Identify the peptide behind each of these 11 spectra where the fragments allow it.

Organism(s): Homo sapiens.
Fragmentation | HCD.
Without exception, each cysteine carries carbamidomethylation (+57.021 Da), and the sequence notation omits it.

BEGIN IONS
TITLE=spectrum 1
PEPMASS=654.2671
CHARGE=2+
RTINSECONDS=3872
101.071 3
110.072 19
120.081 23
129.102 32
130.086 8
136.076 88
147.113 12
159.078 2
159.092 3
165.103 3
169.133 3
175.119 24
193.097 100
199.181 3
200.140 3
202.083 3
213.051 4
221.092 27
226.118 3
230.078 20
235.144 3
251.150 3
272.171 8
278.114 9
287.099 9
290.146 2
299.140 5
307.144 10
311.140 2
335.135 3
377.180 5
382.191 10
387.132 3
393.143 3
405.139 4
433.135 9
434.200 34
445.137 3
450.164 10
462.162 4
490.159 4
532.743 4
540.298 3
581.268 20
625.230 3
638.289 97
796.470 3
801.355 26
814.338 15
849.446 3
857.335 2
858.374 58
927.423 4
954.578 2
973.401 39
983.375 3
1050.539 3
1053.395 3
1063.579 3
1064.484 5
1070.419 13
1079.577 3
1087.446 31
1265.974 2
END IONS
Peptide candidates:
1. GYNDGYGFGSDR 0.99
Elemental formula: C56H74N16O21
Mass error: -1.4 ppm
Residues the ladder does not order: G1-Y2
Assignments: 120.081 -> immonium F; 136.076 -> immonium Y; 175.119 -> y(1); 193.097 -> a(2); 202.083 -> ND-CO internal; 221.092 -> b(2); 230.078 -> ND internal; 278.114 -> YN internal; 287.099 -> NDG internal; 290.146 -> y(2); 307.144 -> a(3); 335.135 -> b(3); 377.180 -> y(3); 393.143 -> YND internal; 433.135 -> b(4)-NH3; 434.200 -> y(4); 450.164 -> b(4); 490.159 -> b(5)-NH3; 581.268 -> y(5); 638.289 -> y(6); 801.355 -> y(7); 858.374 -> y(8); 973.401 -> y(9); 1070.419 -> y(10)-NH3; 1087.446 -> y(10)

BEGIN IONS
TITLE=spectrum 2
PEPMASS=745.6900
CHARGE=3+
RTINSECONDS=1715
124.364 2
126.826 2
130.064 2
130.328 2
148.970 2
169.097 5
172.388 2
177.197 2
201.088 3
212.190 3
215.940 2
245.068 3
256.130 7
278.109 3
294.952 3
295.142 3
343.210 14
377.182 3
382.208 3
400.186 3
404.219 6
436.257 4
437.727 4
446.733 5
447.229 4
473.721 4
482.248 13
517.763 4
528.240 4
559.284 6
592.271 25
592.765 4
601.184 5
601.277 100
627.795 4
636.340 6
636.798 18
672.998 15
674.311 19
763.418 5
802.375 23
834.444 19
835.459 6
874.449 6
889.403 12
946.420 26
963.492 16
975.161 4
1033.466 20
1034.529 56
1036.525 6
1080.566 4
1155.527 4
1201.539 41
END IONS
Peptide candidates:
1. EAPPLQGQAAAPASGSGADSEPAR 0.90
Elemental formula: C92H147N29O36
Mass error: -3.7 ppm
Residues the ladder does not order: E1-A2, P3-Q6, G7-A10, P12-A13, G17-A18, S20-E21, P22-R24
Assignments: 169.097 -> AP internal; 201.088 -> b(2); 256.130 -> PAS internal; 343.210 -> y(3); 377.182 -> b(4)-H2O; 400.186 -> PASGS internal; 436.257 -> PPLQ internal; 473.721 -> y(10) 2+; 559.284 -> y(5); 592.271 -> y(13)-H2O 2+; 592.765 -> y(13)-NH3 2+; 601.277 -> y(13) 2+; 627.795 -> y(14)-H2O 2+; 636.340 -> b(6); 636.798 -> y(14) 2+; 674.311 -> y(6); 802.375 -> y(8); 874.449 -> b(9)-H2O; 889.403 -> y(9); 946.420 -> y(10); 963.492 -> b(10); 1033.466 -> y(11); 1034.529 -> b(11); 1201.539 -> y(13)

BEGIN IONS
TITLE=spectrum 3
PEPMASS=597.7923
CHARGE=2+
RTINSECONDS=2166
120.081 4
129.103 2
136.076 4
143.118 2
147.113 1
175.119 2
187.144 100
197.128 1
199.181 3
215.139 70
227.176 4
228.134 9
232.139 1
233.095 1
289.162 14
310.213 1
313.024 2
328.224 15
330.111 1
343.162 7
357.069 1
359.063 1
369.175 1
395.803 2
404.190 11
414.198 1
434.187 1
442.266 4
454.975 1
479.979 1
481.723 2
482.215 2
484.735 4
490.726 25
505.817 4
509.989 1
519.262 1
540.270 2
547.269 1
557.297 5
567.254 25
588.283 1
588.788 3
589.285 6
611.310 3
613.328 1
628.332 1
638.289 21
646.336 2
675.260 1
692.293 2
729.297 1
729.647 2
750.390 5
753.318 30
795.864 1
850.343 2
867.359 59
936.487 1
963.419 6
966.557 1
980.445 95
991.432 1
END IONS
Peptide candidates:
1. TILNDAYDGGR 0.99
Elemental formula: C50H79N15O19
Mass error: +2.0 ppm
Residues the ladder does not order: none
Assignments: 136.076 -> immonium Y; 175.119 -> y(1); 187.144 -> a(2); 197.128 -> b(2)-H2O; 199.181 -> IL-CO internal; 215.139 -> b(2); 227.176 -> IL internal; 228.134 -> LN internal; 232.139 -> y(2); 289.162 -> y(3); 310.213 -> b(3)-H2O; 328.224 -> b(3); 343.162 -> LND internal; 404.190 -> y(4); 414.198 -> LNDA internal; 434.187 -> y(8) 2+; 442.266 -> b(4); 481.723 -> y(9)-H2O 2+; 482.215 -> y(9)-NH3 2+; 490.726 -> y(9) 2+; 540.270 -> b(5)-NH3; 547.269 -> y(10) 2+; 557.297 -> b(5); 567.254 -> y(5); 588.788 -> precursor-H2O 2+; 611.310 -> b(6)-NH3; 628.332 -> b(6); 638.289 -> y(6); 753.318 -> y(7); 867.359 -> y(8); 963.419 -> y(9)-NH3; 980.445 -> y(9)

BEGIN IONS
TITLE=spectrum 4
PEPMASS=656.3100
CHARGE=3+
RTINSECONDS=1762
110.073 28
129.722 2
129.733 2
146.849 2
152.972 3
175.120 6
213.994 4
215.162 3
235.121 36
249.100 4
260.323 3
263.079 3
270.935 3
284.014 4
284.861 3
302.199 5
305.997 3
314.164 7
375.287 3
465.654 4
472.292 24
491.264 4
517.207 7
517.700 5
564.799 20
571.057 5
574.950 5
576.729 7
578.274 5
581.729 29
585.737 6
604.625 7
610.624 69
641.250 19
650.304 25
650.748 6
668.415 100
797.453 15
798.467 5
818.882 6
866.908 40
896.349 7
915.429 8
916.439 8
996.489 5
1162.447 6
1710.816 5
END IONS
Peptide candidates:
1. HPPGQDDGGGDHEPVPSLR 0.90
Elemental formula: C82H123N27O30
Mass error: +7.7 ppm
Residues the ladder does not order: P3-D11, P14-V15, P16-L18
Assignments: 110.073 -> immonium H; 175.120 -> y(1); 235.121 -> b(2); 314.164 -> b(3)-H2O; 472.292 -> y(4); 517.207 -> b(11) 2+; 576.729 -> b(12)-H2O 2+; 578.274 -> y(17) 3+; 585.737 -> b(12) 2+; 610.624 -> y(18) 3+; 641.250 -> b(13)-H2O 2+; 650.304 -> precursor-H2O 3+; 668.415 -> y(6); 797.453 -> y(7); 866.908 -> y(17) 2+; 915.429 -> y(18) 2+

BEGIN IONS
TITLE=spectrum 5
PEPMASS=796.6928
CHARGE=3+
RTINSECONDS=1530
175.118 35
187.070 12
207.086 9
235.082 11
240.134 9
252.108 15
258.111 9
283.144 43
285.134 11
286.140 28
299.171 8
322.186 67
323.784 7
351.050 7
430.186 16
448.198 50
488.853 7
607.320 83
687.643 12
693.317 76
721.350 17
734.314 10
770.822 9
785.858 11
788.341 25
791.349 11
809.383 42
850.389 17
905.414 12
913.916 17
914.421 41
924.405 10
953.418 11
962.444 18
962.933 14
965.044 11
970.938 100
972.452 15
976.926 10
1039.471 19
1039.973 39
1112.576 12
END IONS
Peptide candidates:
1. YFHNQEENVRFDSDVGEFR 0.90
Elemental formula: C105H146N30O35
Mass error: -0.0 ppm
Residues the ladder does not order: Y1-F2, Q5-F11, S13-D14, V15-E17
Assignments: 175.118 -> y(1); 187.070 -> GE internal; 252.108 -> HN internal; 283.144 -> a(2); 285.134 -> FH internal; 286.140 -> VGE internal; 322.186 -> y(2); 430.186 -> b(3)-H2O; 448.198 -> b(3); 607.320 -> y(5); 693.317 -> y(17) 3+; 809.383 -> y(7); 905.414 -> y(15)-NH3 2+; 913.916 -> y(15) 2+; 924.405 -> y(8); 970.938 -> y(16) 2+; 1039.471 -> y(17) 2+; 1039.973 -> y(17) 2+ iso1

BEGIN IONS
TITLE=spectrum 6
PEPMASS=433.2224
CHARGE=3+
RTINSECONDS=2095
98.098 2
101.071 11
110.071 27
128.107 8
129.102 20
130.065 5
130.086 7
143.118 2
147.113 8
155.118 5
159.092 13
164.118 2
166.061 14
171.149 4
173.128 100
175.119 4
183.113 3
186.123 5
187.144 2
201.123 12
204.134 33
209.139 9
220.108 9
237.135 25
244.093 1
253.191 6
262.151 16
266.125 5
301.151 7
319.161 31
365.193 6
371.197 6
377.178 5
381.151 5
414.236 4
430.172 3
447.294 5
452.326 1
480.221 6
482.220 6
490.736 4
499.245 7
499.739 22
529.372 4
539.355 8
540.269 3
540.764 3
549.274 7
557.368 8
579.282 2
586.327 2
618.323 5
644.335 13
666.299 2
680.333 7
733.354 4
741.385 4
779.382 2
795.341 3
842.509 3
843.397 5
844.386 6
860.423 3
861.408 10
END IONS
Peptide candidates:
1. TVVHQDWLN(deam)GK 0.99
Elemental formula: C58H88N16O18
Mass error: -0.7 ppm
Residues the ladder does not order: T1-V2, W7-L8
Assignments: 101.071 -> immonium Q; 110.071 -> immonium H; 129.102 -> y(1)-H2O; 130.086 -> y(1)-NH3; 147.113 -> y(1); 159.092 -> immonium W; 173.128 -> a(2); 183.113 -> b(2)-H2O; 186.123 -> y(2)-H2O; 201.123 -> b(2); 204.134 -> y(2); 209.139 -> VH-CO internal; 237.135 -> VH internal; 244.093 -> QD internal; 266.125 -> HQ internal; 301.151 -> y(5)-NH3 2+; 319.161 -> y(3); 365.193 -> VHQ internal; 381.151 -> HQD internal; 414.236 -> y(4)-H2O; 430.172 -> QDW internal; 480.221 -> VHQD internal; 490.736 -> y(8)-H2O 2+; 499.739 -> y(8) 2+; 540.269 -> y(9)-H2O 2+; 540.764 -> y(9)-NH3 2+; 549.274 -> y(9) 2+; 618.323 -> y(5); 680.333 -> b(6); 733.354 -> y(6); 843.397 -> y(7)-H2O; 844.386 -> y(7)-NH3; 861.408 -> y(7)

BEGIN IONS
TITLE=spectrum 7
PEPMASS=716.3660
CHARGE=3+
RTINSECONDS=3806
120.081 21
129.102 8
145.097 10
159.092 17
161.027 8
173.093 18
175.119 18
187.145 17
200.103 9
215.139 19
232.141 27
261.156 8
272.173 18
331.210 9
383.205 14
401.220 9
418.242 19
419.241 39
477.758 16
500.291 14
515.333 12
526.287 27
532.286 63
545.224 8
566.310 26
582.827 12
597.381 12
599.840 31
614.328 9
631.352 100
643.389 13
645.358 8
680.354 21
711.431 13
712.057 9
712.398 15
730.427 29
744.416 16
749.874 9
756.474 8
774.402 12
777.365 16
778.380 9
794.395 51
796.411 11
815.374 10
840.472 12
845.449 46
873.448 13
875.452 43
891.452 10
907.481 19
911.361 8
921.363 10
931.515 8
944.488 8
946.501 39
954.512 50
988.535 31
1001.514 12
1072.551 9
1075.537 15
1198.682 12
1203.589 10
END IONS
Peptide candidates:
1. ITWVMLEAGAETDVVNSVGR 0.99
Elemental formula: C93H151N25O31S
Mass error: +1.5 ppm
Residues the ladder does not order: I1-T2, M5-L6
Assignments: 159.092 -> immonium W; 175.119 -> y(1); 187.145 -> a(2); 200.103 -> AGA internal; 215.139 -> b(2); 232.141 -> y(2); 331.210 -> y(3); 383.205 -> b(3)-H2O; 401.220 -> b(3); 418.242 -> y(4); 500.291 -> b(4); 532.286 -> y(5); 614.328 -> y(6)-NH3; 631.352 -> y(6); 730.427 -> y(7); 744.416 -> b(6); 749.874 -> y(15)-H2O 2+; 845.449 -> y(8); 873.448 -> b(7); 944.488 -> b(8); 946.501 -> y(9); 1001.514 -> b(9); 1072.551 -> b(10); 1075.537 -> y(10); 1203.589 -> y(12)

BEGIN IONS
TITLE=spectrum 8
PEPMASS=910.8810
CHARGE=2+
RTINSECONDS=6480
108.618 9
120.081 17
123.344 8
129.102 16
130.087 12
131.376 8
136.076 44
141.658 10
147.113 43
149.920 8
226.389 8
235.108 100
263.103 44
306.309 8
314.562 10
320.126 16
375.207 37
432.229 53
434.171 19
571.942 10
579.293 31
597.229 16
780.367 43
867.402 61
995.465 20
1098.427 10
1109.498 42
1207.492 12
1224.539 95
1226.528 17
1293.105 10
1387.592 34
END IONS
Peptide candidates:
1. DFGNYN(deam)NQSSNFGPMK 0.90
2. DFGNYNN(deam)QSSNFGPMK 0.05
Elemental formula: C78H109N21O28S
Mass error: +0.2 ppm
Residues the ladder does not order: D1-F2, S10-N11, P14-M15
Assignments (first sequence): 120.081 -> immonium F; 129.102 -> y(1)-H2O; 130.087 -> y(1)-NH3; 136.076 -> immonium Y; 147.113 -> y(1); 235.108 -> a(2); 263.103 -> b(2); 320.126 -> b(3); 375.207 -> y(3); 432.229 -> y(4); 434.171 -> b(4); 579.293 -> y(5); 597.229 -> b(5); 780.367 -> y(7); 867.402 -> y(8); 995.465 -> y(9); 1109.498 -> y(10); 1207.492 -> y(11)-NH3; 1224.539 -> y(11); 1387.592 -> y(12)

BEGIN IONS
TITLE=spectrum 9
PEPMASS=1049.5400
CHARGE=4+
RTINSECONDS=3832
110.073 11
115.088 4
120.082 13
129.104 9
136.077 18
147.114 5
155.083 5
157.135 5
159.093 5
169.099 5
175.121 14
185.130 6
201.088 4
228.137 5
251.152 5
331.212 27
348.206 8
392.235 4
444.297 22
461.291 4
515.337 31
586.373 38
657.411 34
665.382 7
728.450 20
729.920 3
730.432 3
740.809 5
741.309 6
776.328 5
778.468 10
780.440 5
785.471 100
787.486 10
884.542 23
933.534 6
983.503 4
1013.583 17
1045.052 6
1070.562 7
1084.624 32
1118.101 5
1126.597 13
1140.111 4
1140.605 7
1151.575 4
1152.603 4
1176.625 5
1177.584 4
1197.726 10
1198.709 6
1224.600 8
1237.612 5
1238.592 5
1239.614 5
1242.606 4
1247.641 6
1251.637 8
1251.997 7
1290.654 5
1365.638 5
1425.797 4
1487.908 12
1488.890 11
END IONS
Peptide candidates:
1. TPRPLHLGFLCEYDALPGIGHACGHN(deam)LIAEVGAAAALGVR 0.60
2. TPRPLHLGFLCEYDALPGIGHACGHNLIAEVGAAAALGVR isolated at M+1 0.30
Assignments (first sequence): 110.073 -> immonium H; 120.082 -> immonium F; 136.077 -> immonium Y; 155.083 -> PG internal; 157.135 -> AL-CO internal; 175.121 -> y(1); 185.130 -> AL internal; 201.088 -> AE internal; 228.137 -> GIG internal; 251.152 -> LH internal; 331.212 -> y(3); 348.206 -> PLH internal; 444.297 -> y(4); 461.291 -> PLHL internal; 515.337 -> y(5); 586.373 -> y(6); 657.411 -> y(7); 665.382 -> PLHLGF internal; 728.450 -> y(8); 785.471 -> y(9); 884.542 -> y(10); 1013.583 -> y(11); 1045.052 -> precursor-H2O 4+; 1070.562 -> y(22)-H2O 2+; 1084.624 -> y(12)

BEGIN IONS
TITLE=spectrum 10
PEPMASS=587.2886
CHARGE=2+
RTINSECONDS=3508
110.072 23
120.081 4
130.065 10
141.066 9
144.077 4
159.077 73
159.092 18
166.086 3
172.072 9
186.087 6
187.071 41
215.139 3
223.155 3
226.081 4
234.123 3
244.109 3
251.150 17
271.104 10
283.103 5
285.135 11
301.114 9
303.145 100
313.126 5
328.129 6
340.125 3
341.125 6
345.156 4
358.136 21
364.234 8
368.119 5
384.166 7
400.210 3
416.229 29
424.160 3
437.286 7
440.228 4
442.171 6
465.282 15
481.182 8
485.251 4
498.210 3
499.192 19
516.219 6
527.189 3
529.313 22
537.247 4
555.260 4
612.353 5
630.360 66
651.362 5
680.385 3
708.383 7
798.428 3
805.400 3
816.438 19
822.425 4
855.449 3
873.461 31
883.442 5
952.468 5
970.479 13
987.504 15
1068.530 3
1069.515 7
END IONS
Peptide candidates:
1. DANGWTLLHF 0.99
Elemental formula: C55H76N14O15
Mass error: +1.0 ppm
Residues the ladder does not order: D1-A2
Assignments: 110.072 -> immonium H; 120.081 -> immonium F; 144.077 -> NG-CO internal; 159.077 -> a(2); 159.092 -> immonium W; 166.086 -> y(1); 172.072 -> NG internal; 186.087 -> AN internal; 187.071 -> b(2); 215.139 -> TL internal; 223.155 -> LH-CO internal; 244.109 -> GW internal; 251.150 -> LH internal; 283.103 -> b(3)-H2O; 285.135 -> y(2)-H2O; 301.114 -> b(3); 303.145 -> y(2); 340.125 -> b(4)-H2O; 345.156 -> GWT internal; 358.136 -> b(4); 364.234 -> LLH internal; 416.229 -> y(3); 465.282 -> TLLH internal; 485.251 -> y(8)-H2O 2+; 527.189 -> b(5)-NH3; 529.313 -> y(4); 612.353 -> y(5)-H2O; 630.360 -> y(5); 798.428 -> y(6)-H2O; 816.438 -> y(6); 855.449 -> y(7)-H2O; 873.461 -> y(7); 970.479 -> y(8)-NH3; 987.504 -> y(8)

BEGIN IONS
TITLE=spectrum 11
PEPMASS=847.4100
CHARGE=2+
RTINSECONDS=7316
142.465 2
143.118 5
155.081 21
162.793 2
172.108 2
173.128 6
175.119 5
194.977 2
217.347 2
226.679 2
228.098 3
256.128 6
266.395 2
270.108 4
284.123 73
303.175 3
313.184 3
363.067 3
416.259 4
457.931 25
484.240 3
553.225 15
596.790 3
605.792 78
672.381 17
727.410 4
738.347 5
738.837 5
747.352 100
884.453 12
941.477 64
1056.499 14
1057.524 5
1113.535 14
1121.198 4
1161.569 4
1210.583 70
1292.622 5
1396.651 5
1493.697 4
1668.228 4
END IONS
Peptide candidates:
1. SLPGEPGN(deam)GPDQQLQR 0.99
Elemental formula: C70H112N22O27
Mass error: -0.8 ppm
Residues the ladder does not order: S1-L2, G4-E5, P10-D11
Assignments: 155.081 -> PG internal; 173.128 -> a(2); 175.119 -> y(1); 270.108 -> PGN(deam) internal; 284.123 -> PGE internal; 303.175 -> y(2); 416.259 -> y(3); 484.240 -> b(5); 553.225 -> PGEPGN(deam) internal; 596.790 -> y(11)-H2O 2+; 605.792 -> y(11) 2+; 672.381 -> y(5); 738.347 -> y(14)-H2O 2+; 738.837 -> y(14)-NH3 2+; 747.352 -> y(14) 2+; 884.453 -> y(7); 941.477 -> y(8); 1056.499 -> y(9); 1113.535 -> y(10); 1210.583 -> y(11); 1396.651 -> y(13); 1493.697 -> y(14)